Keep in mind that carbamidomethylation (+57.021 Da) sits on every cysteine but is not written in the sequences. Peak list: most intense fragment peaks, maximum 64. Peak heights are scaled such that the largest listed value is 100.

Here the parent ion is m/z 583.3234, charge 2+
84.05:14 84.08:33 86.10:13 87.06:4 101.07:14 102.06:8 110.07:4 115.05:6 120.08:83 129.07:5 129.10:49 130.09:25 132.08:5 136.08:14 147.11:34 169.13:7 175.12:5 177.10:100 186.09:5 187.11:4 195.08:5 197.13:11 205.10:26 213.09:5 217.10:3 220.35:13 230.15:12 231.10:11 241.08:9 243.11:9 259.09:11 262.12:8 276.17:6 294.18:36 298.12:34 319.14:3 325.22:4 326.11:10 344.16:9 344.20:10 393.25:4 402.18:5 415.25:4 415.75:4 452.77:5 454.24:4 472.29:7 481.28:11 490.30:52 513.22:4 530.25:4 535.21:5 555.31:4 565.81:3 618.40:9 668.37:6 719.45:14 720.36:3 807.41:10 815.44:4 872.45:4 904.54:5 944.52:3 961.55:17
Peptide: GFGGQTKPVFK
Conf.: 99%
Other possibilities: n/a
Formula: C55H84N14O14
Error: +2.7 ppm
Bonds covered: 9 of 10
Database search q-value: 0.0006
Protein match: Large ribosomal subunit protein eL42 (RPL44, O97231)
Residues: 48-58
Protein's organism: Plasmodium falciparum
Measured neutral mass: 1164.632 Da
Peak identities:
84.05 14 imm(Q-NH3)
84.08 33 imm(K-NH3)
86.10 13 none
87.06 4 internal-GG-CO
101.07 14 imm(Q)
102.06 8 none
110.07 4 none
115.05 6 internal-GG
120.08 83 imm(F)
129.07 5 none
129.10 49 y1-H2O
130.09 25 y1-NH3
132.08 5 none
136.08 14 none
147.11 34 y1
169.13 7 internal-PV-CO
175.12 5 none
177.10 100 a2
186.09 5 internal-GQ
187.11 4 none
195.08 5 none
197.13 11 internal-PV
205.10 26 b2
213.09 5 none
217.10 3 none
220.35 13 none
230.15 12 internal-TK
231.10 11 none
241.08 9 none
243.11 9 internal-GGQ
259.09 11 none
262.12 8 b3
276.17 6 y2-H2O
294.18 36 y2
298.12 34 none
319.14 3 b4
325.22 4 internal-KPV
326.11 10 none
344.16 9 internal-GGQT
344.20 10 internal-PVF
393.25 4 y3
402.18 5 none
415.25 4 y7-H2O(2+)
415.75 4 y7-NH3(2+)
452.77 5 y8(2+)
454.24 4 none
472.29 7 none
481.28 11 y9(2+)
490.30 52 y4
513.22 4 none
530.25 4 none
535.21 5 none
555.31 4 none
565.81 3 none
618.40 9 y5
668.37 6 none
719.45 14 y6
720.36 3 none
807.41 10 none
815.44 4 none
872.45 4 b9
904.54 5 y8
944.52 3 y9-NH3
961.55 17 y9

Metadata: Source organism: Plasmodium falciparum D10. Experimental condition: strain: D10; material: asexual erythrocytic stage parasites (saponin-isolated); genotype: expressing HA-tagged PfNEDD8; treatment: anti-HA immunoprecipitation; medium: RPMI1640-albumax in human erythrocytes; time: asynchronous culture; extract: anti-HA immunoprecipitate, in-gel trypsin digest. Peptides were generated by digestion with trypsin. The instrument was Q Exactive HF, and the fragmentation method was HCD.